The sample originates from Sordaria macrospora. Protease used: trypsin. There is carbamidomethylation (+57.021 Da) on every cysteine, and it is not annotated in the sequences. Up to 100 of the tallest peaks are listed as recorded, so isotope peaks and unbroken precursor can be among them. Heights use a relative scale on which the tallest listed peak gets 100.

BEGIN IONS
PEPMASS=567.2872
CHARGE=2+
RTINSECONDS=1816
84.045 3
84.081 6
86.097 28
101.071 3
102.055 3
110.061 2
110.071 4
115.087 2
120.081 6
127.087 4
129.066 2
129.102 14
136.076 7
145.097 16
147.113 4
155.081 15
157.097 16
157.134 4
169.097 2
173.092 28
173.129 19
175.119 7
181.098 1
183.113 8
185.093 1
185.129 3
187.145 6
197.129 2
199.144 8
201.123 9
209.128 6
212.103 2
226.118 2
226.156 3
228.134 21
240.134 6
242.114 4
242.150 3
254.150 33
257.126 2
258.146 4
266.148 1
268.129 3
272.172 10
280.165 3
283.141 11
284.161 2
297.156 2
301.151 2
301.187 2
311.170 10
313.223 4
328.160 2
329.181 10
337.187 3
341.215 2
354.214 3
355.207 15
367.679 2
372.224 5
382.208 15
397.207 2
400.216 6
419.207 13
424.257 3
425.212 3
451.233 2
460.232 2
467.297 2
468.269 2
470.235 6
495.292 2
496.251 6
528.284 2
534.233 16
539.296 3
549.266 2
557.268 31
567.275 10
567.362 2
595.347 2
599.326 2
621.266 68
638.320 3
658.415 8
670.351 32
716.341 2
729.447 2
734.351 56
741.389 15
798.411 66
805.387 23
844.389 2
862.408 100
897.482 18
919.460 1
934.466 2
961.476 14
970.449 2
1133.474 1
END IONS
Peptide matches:
* QAPADLEHPR | 30%
Peaks accounted for:
84.045,E-H2O immonium
86.097,L/I immonium
101.071,a1
102.055,E immonium
110.071,H immonium
175.119,y1
272.172,y2
297.156,b3
844.389,b8-H2O
862.408,b8
934.466,y8